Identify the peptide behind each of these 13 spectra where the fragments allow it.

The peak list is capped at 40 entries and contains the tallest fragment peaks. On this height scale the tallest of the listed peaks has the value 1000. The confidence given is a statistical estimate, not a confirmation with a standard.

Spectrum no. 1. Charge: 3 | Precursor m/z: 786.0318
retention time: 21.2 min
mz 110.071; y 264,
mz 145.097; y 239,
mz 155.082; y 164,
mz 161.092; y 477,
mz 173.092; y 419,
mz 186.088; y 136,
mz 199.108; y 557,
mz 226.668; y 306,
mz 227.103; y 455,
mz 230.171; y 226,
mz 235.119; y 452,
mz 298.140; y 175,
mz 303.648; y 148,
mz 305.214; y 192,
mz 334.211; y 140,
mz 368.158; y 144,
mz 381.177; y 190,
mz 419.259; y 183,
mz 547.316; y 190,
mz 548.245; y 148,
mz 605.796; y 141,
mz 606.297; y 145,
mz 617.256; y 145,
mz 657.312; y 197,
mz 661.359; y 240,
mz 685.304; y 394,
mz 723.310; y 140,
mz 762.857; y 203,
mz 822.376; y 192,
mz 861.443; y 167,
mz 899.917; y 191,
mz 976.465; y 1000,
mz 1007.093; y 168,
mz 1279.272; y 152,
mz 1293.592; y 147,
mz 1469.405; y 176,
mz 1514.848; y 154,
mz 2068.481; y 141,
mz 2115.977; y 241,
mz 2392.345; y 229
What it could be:
  [+304.2071]-NAGNAEDPHTETQQPEATAA (90%)
Calculated monoisotopic mass: 2355.0900 Da
Precursor mass error: -6.9 ppm
Protein's organism: Homo sapiens
Residues the ladder does not order: A2-G3, A5-E6, P8-H9, T10-T18
Peak assignments: 976.47 (b7) | 161.09 (y2) | 110.07 (imm. H) | 661.36 (b4) | 305.21 (whole tag) | 547.32 (b3) | 419.26 (b1) | 298.14 (int PEA) | 861.44 (b6) | 606.30 (b9 2+ isotope) | 368.16 (int HTE) | 605.80 (b9 2+)

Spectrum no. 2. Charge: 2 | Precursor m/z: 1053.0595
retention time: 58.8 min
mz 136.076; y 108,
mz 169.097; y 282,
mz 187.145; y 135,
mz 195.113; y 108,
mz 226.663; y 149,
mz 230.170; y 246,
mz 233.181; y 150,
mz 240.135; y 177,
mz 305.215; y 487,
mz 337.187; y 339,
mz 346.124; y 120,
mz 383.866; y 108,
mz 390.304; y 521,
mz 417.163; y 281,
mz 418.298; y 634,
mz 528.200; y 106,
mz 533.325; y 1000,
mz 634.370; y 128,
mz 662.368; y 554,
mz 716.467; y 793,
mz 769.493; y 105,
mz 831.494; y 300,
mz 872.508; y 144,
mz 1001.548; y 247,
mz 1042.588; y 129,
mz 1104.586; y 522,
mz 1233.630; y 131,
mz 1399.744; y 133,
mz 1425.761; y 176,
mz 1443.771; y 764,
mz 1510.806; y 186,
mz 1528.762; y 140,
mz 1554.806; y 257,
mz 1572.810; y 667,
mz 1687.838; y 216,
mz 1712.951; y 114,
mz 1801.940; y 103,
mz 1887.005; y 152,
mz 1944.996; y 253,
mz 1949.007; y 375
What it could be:
  [+304.2071]-IDEPLEGSEDRIITIT (90%)
Calculated monoisotopic mass: 2104.1224 Da
Precursor mass error: -8.5 ppm
Protein's organism: Homo sapiens
Residues the ladder does not order: P4-L5, G7-E9, R11-T16
Peak assignments: 533.33 (b2) | 716.47 (y6) | 1443.77 (y13) | 1572.81 (y14) | 418.30 (b1) | 662.37 (b3) | 1104.59 (y10) | 390.30 (a1) | 305.22 (whole tag) | 831.49 (y7) | 1554.81 (y14-H2O) | 1001.55 (b6) | 1687.84 (y15) | 1425.76 (y13-H2O) | 872.51 (b5) | 1233.63 (y11) | 634.37 (a3)

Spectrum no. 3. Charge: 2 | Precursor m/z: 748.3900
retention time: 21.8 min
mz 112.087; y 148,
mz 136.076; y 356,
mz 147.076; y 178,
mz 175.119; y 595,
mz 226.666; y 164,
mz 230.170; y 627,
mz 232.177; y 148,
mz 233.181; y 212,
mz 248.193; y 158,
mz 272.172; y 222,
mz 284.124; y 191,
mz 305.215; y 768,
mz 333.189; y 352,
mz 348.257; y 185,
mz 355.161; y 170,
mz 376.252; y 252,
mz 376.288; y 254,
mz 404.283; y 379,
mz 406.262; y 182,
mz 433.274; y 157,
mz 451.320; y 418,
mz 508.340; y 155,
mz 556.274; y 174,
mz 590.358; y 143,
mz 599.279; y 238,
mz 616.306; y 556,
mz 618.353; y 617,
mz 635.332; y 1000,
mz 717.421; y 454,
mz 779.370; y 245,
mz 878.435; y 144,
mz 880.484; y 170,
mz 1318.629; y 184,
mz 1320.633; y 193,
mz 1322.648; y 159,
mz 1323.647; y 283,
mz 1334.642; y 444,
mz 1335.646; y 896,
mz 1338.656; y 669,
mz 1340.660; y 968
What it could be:
  [+304.2071]-AGGQVYPGEASR (99%)
Calculated monoisotopic mass: 1494.7751 Da
Precursor mass error: -6.5 ppm
Protein's organism: Homo sapiens
Residues the ladder does not order: G3-Q4, P7-E9, A10-S11
Peak assignments: 305.22 (whole tag) | 618.35 (b4) | 175.12 (y1) | 616.31 (y6) | 717.42 (b5) | 136.08 (imm. Y) | 333.19 (y3) | 376.25 (b1) | 779.37 (y7) | 599.28 (y6-NH3) | 284.12 (int PGE) | 348.26 (a1) | 355.16 (int PGEA) | 880.48 (b6) | 433.27 (b2) | 112.09 (imm. R-NH3) | 878.44 (y8) | 590.36 (a4)

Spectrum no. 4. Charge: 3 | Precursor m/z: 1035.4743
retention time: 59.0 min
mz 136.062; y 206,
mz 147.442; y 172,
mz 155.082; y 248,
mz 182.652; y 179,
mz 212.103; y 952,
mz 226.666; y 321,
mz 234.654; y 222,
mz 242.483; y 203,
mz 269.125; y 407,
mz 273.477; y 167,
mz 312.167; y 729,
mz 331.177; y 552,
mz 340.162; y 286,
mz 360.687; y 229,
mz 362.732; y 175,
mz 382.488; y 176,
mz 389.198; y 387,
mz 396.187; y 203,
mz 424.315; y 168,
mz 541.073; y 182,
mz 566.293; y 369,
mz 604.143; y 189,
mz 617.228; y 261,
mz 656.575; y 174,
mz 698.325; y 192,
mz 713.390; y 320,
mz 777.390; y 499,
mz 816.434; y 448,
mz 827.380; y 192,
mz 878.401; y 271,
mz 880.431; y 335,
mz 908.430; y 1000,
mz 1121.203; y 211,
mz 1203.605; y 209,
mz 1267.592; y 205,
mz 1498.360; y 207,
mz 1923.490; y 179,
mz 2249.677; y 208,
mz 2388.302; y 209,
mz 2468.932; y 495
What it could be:
  [+304.2071]-GGM[+15.9949]PGGMPGGFPGGGAPPSGGASSGPTIEEVD (60%)
  another sequence or form (40%)
Peak assignments: 908.43 (b7) | 777.39 (b6) | 566.29 (b3) | 880.43 (a7) | 713.39 (b6-CH4SO)

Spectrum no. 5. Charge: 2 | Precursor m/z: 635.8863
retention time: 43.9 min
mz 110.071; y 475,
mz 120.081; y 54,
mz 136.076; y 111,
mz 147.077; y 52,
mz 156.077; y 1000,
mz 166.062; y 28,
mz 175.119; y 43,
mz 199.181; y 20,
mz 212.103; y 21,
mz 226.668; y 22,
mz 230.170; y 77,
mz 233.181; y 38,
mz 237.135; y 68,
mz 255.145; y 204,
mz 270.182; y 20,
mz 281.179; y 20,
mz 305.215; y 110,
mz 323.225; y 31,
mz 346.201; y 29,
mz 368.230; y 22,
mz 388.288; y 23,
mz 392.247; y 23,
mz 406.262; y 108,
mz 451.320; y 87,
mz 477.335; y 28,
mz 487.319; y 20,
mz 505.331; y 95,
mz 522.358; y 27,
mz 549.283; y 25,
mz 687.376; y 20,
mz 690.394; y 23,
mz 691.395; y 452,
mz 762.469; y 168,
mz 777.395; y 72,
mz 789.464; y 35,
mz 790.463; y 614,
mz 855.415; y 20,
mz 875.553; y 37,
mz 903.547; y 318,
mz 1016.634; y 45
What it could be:
  [+304.2071]-TVEGVLIVH (99%)
Calculated monoisotopic mass: 1269.7617 Da
Precursor mass error: -2.9 ppm
Protein's organism: Homo sapiens
Residues the ladder does not order: E3-G4
Peak assignments: 156.08 (y1) | 790.46 (b5) | 110.07 (imm. H) | 691.40 (b4) | 903.55 (b6) | 255.15 (y2) | 762.47 (a5) | 305.22 (whole tag) | 406.26 (b1) | 505.33 (b2) | 237.14 (y2-H2O) | 1016.63 (b7) | 875.55 (a6) | 477.34 (a2) | 368.23 (y3) | 487.32 (b2-H2O) | 270.18 (int GVL)

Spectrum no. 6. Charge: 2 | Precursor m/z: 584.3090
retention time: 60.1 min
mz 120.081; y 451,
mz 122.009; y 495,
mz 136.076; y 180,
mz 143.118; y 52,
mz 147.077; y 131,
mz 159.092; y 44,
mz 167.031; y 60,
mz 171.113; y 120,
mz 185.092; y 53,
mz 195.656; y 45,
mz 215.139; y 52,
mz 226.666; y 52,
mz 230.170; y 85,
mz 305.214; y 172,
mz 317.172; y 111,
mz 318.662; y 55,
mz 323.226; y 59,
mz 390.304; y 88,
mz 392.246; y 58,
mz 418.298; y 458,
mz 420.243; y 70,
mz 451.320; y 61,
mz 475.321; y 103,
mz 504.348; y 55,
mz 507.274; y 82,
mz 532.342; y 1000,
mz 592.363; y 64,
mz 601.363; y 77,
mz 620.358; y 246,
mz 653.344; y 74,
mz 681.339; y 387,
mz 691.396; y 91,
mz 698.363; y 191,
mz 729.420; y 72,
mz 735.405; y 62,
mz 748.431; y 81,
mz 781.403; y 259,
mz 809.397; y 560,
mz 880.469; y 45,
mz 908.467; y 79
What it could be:
  [+304.2071]-LNC[+45.9877]QVIGA (98%)
Calculated monoisotopic mass: 1166.6112 Da
Precursor mass error: -6.7 ppm
Protein's organism: Homo sapiens
Residues the ladder does not order: G7-A8
Peak assignments: 532.34 (b2) | 809.40 (b4) | 418.30 (b1) | 681.34 (b3) | 781.40 (a4) | 305.21 (whole tag) | 147.08 (y2) | 171.11 (int IG) | 390.30 (a1) | 908.47 (b5) | 653.34 (a3) | 504.35 (a2) | 143.12 (int IG-CO) | 880.47 (a5)

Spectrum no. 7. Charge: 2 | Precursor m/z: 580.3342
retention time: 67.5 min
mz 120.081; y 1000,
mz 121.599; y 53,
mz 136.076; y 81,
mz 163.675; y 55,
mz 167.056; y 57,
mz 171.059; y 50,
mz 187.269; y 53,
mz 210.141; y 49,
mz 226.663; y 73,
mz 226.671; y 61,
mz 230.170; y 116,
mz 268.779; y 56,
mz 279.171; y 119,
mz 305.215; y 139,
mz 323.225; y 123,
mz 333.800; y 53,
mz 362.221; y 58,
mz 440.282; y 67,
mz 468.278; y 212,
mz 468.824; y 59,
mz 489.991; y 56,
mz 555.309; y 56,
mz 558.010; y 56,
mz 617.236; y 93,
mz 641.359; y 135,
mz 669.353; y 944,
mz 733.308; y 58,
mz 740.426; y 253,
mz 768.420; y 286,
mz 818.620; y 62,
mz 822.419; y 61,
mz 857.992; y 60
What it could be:
  [+304.2071]-YSNVIFL (90%)
Calculated monoisotopic mass: 1158.6610 Da
Precursor mass error: -6.1 ppm
Protein's organism: Homo sapiens
Residues the ladder does not order: F6-L7
Peak assignments: 120.08 (imm. F) | 669.35 (b3) | 768.42 (b4) | 740.43 (a4) | 468.28 (b1) | 305.22 (whole tag) | 641.36 (a3) | 279.17 (y2) | 136.08 (imm. Y) | 440.28 (a1) | 555.31 (b2)

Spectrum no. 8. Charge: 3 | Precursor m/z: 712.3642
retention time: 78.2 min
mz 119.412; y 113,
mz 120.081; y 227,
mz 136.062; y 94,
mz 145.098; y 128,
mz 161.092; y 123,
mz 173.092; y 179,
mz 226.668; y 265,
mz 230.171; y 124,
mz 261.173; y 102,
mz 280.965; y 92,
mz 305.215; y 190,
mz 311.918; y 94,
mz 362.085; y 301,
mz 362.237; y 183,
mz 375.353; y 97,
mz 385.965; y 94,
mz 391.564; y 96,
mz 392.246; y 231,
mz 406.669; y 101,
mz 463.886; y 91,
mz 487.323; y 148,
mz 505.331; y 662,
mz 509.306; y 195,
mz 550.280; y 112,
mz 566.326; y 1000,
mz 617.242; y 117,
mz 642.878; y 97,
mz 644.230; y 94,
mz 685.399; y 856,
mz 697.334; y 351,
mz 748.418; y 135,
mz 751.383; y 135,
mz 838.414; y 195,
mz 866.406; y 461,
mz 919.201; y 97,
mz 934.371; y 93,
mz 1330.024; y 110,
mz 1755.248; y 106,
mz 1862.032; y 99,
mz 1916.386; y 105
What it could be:
  [+304.2071]-SLPC[+45.9877]DIC[+45.9877]K[+304.2071]DVVTAA (90%)
Calculated monoisotopic mass: 2134.0792 Da
Precursor mass error: -3.9 ppm
Protein's organism: Homo sapiens
Residues the ladder does not order: P3-C4, I6-D9, V10-T12
Peak assignments: 505.33 (b2) | 866.41 (b5) | 697.33 (int C[+45.9877]K[+304.2071]D) | 362.09 (int PC[+45.9877]D) | 392.25 (b1) | 838.41 (b9 2+) | 305.22 (whole tag) | 487.32 (b2-H2O) | 751.38 (b4) | 161.09 (y2)

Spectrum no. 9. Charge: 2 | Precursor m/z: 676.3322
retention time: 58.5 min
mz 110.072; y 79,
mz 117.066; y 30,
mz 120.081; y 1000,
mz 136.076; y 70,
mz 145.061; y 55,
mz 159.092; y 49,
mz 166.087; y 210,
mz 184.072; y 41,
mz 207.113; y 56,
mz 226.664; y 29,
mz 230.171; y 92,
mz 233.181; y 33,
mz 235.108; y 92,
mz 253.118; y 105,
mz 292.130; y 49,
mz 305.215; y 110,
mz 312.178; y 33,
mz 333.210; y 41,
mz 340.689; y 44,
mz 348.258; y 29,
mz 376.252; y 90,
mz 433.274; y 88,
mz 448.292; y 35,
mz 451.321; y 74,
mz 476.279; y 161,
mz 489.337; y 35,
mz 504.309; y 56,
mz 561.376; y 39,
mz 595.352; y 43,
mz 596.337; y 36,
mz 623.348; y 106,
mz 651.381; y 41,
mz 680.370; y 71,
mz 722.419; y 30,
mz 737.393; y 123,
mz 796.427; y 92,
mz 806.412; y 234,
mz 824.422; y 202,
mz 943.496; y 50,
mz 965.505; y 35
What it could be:
  [+304.2071]-GNFGGSFAGSF (99%)
Calculated monoisotopic mass: 1350.6529 Da
Precursor mass error: -2.3 ppm
Protein's organism: Homo sapiens
Residues the ladder does not order: G1-N2, F7-G9
Peak assignments: 120.08 (imm. F) | 806.41 (b6-H2O) | 166.09 (y1) | 824.42 (b6) | 476.28 (b2) | 737.39 (b5) | 305.22 (whole tag) | 623.35 (b3) | 253.12 (y2) | 235.11 (y2-H2O) | 796.43 (a6) | 680.37 (b4) | 145.06 (int GS) | 292.13 (y3-H2O) | 595.35 (a3) | 117.07 (int GS-CO)

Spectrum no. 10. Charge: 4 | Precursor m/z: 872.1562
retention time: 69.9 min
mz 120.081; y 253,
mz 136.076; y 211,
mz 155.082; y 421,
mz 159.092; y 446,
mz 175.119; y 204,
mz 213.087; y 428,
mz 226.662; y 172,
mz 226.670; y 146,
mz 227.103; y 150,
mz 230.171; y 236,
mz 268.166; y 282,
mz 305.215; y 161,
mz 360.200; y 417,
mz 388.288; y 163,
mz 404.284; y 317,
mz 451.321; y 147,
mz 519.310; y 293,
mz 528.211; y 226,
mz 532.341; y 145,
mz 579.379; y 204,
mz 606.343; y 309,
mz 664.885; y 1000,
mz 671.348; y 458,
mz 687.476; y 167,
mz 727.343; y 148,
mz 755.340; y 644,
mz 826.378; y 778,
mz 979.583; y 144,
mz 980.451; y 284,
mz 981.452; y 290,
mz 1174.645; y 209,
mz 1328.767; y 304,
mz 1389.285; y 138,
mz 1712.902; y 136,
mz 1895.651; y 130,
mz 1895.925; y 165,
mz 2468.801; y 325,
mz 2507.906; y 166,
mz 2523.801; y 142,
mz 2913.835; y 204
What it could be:
  [+304.2071]-VDSC[+45.9877]APGLC[+45.9877]PDWESWDPQK[+304.2071]PVDNAR (90%)
Calculated monoisotopic mass: 3484.6169 Da
Precursor mass error: -6.1 ppm
Protein's organism: Homo sapiens
Residues the ladder does not order: P6-G7, L8-D16, P17-K19, P20-D22, N23-A24
Peak assignments: 664.89 (y9 2+) | 826.38 (b5) | 755.34 (b4) | 671.35 (y6) | 159.09 (imm. W) | 213.09 (int PD) | 155.08 (int PG) | 360.20 (y3) | 404.28 (b1) | 606.34 (b3) | 1328.77 (y9) | 519.31 (b2) | 981.45 (b7 isotope) | 980.45 (b7) | 268.17 (int PGL) | 528.21 (int PDWE) | 175.12 (y1) | 305.22 (whole tag) | 727.34 (a4)

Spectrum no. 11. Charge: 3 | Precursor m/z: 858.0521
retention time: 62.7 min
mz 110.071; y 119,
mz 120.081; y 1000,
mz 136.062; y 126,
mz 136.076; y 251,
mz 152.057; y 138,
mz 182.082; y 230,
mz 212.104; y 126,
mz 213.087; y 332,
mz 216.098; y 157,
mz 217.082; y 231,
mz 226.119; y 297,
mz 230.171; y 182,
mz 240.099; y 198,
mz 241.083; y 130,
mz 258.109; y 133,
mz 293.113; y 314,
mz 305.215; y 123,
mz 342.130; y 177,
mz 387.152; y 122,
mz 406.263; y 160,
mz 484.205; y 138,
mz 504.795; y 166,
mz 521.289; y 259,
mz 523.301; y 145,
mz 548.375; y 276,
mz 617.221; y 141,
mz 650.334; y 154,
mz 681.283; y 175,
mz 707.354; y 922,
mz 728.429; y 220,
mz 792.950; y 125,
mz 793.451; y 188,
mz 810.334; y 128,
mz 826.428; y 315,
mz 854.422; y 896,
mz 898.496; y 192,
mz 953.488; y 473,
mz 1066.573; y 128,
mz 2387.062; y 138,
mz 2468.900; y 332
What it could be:
  [+304.2071]-TDEGFVIPDEGGPQEEQEEY (90%)
Calculated monoisotopic mass: 2571.1461 Da
Precursor mass error: -4.5 ppm
Protein's organism: Homo sapiens
Residues the ladder does not order: P8-E19
Peak assignments: 120.08 (imm. F) | 707.35 (b4) | 854.42 (b5) | 953.49 (b6) | 213.09 (int PD) | 826.43 (a5) | 293.11 (y2-H2O) | 226.12 (int PQ) | 521.29 (b2) | 136.08 (imm. Y) | 182.08 (y1) | 240.10 (int QE-H2O) | 342.13 (int PDE) | 406.26 (b1) | 650.33 (b3) | 484.21 (int PQEE) | 258.11 (int QE) | 1066.57 (b7) | 212.10 (int GGP) | 305.22 (whole tag) | 387.15 (int QEE)

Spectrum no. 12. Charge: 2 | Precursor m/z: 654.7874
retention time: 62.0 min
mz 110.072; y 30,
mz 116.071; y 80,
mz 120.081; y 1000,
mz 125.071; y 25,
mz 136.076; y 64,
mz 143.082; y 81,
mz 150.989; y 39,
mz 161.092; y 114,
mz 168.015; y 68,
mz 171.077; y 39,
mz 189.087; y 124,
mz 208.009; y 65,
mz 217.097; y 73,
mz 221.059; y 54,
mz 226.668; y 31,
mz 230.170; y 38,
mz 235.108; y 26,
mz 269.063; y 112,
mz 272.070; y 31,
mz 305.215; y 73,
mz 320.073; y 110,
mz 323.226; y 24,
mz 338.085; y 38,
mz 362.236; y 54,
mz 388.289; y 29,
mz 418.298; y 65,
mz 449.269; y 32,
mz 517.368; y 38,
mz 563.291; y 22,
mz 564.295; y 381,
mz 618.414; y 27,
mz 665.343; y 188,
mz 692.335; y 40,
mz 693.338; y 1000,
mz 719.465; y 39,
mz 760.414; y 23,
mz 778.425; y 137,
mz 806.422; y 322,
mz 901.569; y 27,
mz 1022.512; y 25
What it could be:
  [+304.2071]-GSDELFSTC[+45.9877] (99%)
Calculated monoisotopic mass: 1307.5698 Da
Precursor mass error: -7.3 ppm
Protein's organism: Homo sapiens
Residues the ladder does not order: F6-S7
Peak assignments: 120.08 (imm. F) | 693.34 (b4) | 564.30 (b3) | 806.42 (b5) | 665.34 (a4) | 778.43 (a5) | 189.09 (int ST) | 161.09 (int ST-CO) | 269.06 (y2) | 217.10 (int FS-H2O) | 305.22 (whole tag) | 168.02 (y1) | 362.24 (b1) | 171.08 (int ST-H2O) | 338.09 (y3-H2O) | 449.27 (b2) | 235.11 (int FS) | 1022.51 (b7-H2O)

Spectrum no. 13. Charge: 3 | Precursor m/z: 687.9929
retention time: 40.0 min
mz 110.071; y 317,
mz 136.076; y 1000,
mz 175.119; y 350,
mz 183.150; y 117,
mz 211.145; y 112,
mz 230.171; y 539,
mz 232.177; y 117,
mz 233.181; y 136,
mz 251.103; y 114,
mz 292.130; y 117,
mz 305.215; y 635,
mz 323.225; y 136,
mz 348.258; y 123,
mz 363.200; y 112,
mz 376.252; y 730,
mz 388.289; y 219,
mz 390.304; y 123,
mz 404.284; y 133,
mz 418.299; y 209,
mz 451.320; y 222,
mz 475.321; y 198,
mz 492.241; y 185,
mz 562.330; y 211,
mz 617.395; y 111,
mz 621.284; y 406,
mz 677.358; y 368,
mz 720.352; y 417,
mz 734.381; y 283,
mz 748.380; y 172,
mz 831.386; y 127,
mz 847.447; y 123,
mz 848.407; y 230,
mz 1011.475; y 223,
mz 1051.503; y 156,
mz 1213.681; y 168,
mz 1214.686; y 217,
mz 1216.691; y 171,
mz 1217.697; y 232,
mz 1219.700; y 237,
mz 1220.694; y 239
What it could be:
  [+304.2071]-AWDGTTDYQVEETSR (99%)
Calculated monoisotopic mass: 2060.9612 Da
Precursor mass error: -2.1 ppm
Protein's organism: Homo sapiens
Residues the ladder does not order: T5-D7, T13-S14
Peak assignments: 136.08 (imm. Y) | 376.25 (b1) | 305.22 (whole tag) | 720.35 (y6) | 621.28 (y5) | 677.36 (b3) | 175.12 (y1) | 734.38 (b4) | 848.41 (y7) | 1011.48 (y8) | 562.33 (b2) | 492.24 (y4) | 1051.50 (b7) | 831.39 (y7-NH3) | 348.26 (a1) | 292.13 (int YQ) | 363.20 (y3)

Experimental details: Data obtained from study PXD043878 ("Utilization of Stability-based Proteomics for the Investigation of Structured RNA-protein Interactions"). Source species: Homo sapiens. Sample details: strain: LNCaP; material: nuclear lysate. The protease here was trypsin. Measured on Orbitrap Exploris 480 (HCD).